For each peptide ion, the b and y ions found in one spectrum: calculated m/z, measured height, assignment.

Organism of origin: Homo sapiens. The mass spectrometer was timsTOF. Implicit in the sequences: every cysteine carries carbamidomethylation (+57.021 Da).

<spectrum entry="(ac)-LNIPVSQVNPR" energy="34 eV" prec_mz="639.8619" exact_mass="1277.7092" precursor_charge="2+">
<mz>270.145 272.172 383.229 386.215 480.282 485.283 613.342 700.374 794.441 799.442 896.495 1009.579</mz>
<intensity>32 5 18 15 9 13 9 42 13 28 100 12</intensity>
<annotation>"b2" "y2" "b3" "y3" "b4" "y4" "y5" "y6" "b7" "y7" "y8" "y9"</annotation>
</spectrum>

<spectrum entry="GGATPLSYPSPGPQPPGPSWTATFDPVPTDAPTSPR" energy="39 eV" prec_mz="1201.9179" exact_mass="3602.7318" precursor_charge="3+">
<mz>272.172 471.238 497.272 520.772 557.304 569.299 584.304 626.812 628.341 743.368 747.367 750.870 786.389 844.416 844.420 931.452 941.469 1040.537 1050.505 1085.526 1099.032 1137.590 1147.558 1182.579 1252.617 1288.624 1310.638 1337.151 1380.669 1399.685 1407.690 1429.193 1500.733 1510.725 1554.241 1658.817</mz>
<intensity>43 100 30 10 39 34 73 35 20 21 50 17 22 32 30 45 89 32 58 26 19 27 29 17 32 28 34 22 17 28 22 36 18 17 14 20</intensity>
<annotation>"y2" "y9^2" "b6" "y10^2" "y5" "y11^2" "b7" "y12^2" "y6" "y7" "b8" "y14^2" "y15^2" "y8" "b9" "b10" "y9" "y10" "y20^2" "b12" "y21^2" "y11" "y22^2" "b13" "y12" "y25^2" "b14" "y26^2" "y27^2" "y13" "b15" "y28^2" "y14" "y29^2" "y30^2" "b18"</annotation>
</spectrum>

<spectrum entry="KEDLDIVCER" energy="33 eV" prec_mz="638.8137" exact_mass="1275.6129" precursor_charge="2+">
<mz>464.192 486.256 563.261 601.283 676.345 791.372 813.435 904.456 1019.483 1102.509 1148.525</mz>
<intensity>75 100 43 72 82 64 64 28 88 45 25</intensity>
<annotation>"y3" "b4" "y4" "b5" "y5" "y6" "b7" "y7" "y8" "b9" "y9"</annotation>
</spectrum>

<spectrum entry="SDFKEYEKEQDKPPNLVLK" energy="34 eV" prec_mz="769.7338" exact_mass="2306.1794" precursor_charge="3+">
<mz>607.272 683.445 700.304 770.336 780.498 908.593 979.533 1024.502 1027.473 1399.601</mz>
<intensity>45 51 70 93 72 60 79 39 100 57</intensity>
<annotation>"b5" "y6" "b11^2" "b6" "y7" "y8" "y16^2" "b17^2" "b8" "b11"</annotation>
</spectrum>

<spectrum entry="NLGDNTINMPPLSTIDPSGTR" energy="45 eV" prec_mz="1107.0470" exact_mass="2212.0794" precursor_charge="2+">
<mz>400.183 517.273 632.300 728.357 842.400 846.432 933.464 973.441 1143.600 1240.653 1280.630 1367.662 1371.694 1485.737</mz>
<intensity>64 53 67 16 100 40 31 31 30 26 24 36 37 28</intensity>
<annotation>"b4" "y5" "y6" "b7" "b8" "y8" "y9" "b9" "y11" "y12" "b12" "b13" "y13" "y14"</annotation>
</spectrum>

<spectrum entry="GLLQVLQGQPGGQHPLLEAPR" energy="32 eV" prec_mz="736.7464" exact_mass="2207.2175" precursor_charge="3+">
<mz>272.172 284.197 343.209 398.240 412.255 466.769 472.251 511.324 530.799 585.336 624.408 636.346 698.420 700.376 728.886 752.466 792.916 795.472 809.488 812.452 849.458 898.992 932.531 937.547 963.021 1019.563 1034.599 1148.642 1271.686 1456.766</mz>
<intensity>23 26 15 25 32 41 30 44 35 18 19 71 8 23 60 15 67 49 19 27 100 58 24 20 37 24 13 12 14 12</intensity>
<annotation>"y2" "b3" "y3" "y7^2" "b4" "y8^2" "y4" "b5" "y9^2" "y5" "b6" "y12^2" "y6" "y13^2" "y14^2" "b7" "y15^2" "y7" "b8" "b16^2" "y16^2" "y17^2" "y8" "b9" "y18^2" "y19^2" "b10" "b12" "y12" "y14"</annotation>
</spectrum>

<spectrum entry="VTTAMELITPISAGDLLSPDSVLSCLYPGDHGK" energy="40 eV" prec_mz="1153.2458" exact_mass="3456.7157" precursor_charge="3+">
<mz>373.208 504.249 610.294 633.291 746.375 773.358 774.362 859.459 866.404 960.507 1065.512 1144.547 1249.615 1300.139 1356.681 1413.223 1477.744 1543.265</mz>
<intensity>68 63 64 67 40 82 61 86 69 32 74 65 72 100 51 56 66 49</intensity>
<annotation>"b4" "b5" "y6" "b6" "b7" "y7" "y14^2" "b8" "y16^2" "b9" "y20^2" "y22^2" "y24^2" "y25^2" "y26^2" "y27^2" "y28^2" "y29^2"</annotation>
</spectrum>

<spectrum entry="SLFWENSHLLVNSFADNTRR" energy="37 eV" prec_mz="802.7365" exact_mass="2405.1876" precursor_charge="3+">
<mz>273.659 331.172 348.192 534.271 540.763 546.311 646.839 661.338 703.381 720.867 732.375 771.910 777.357 815.426 864.389 872.448 873.436 930.949 936.969 987.971 1030.009 1038.495 1080.518 1103.543 1114.532 1116.545 1179.587 1292.671</mz>
<intensity>49 73 27 67 100 30 44 21 37 11 29 34 31 18 20 39 34 45 67 31 92 33 22 31 17 33 32 45</intensity>
<annotation>"y4^2" "y5^2" "b3" "b4" "y9^2" "y4" "y11^2" "y5" "y12^2" "b12^2" "y6" "y13^2" "b6" "y14^2" "b7" "y15^2" "b15^2" "b16^2" "y16^2" "b17^2" "y17^2" "b18^2" "y9" "y18^2" "b9" "b19^2" "y10" "y11"</annotation>
</spectrum>

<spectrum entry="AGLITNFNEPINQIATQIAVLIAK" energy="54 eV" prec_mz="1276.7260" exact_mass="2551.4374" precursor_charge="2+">
<mz>444.318 543.386 614.424 717.393 727.508 831.436 855.566 956.614 960.479 1027.651 1170.615 1284.658 1382.837 1592.973</mz>
<intensity>54 100 88 58 32 48 64 45 28 24 35 84 90 56</intensity>
<annotation>"y4" "y5" "y6" "b7" "y7" "b8" "y8" "y9" "b9" "y10" "b11" "b12" "y13" "y15"</annotation>
</spectrum>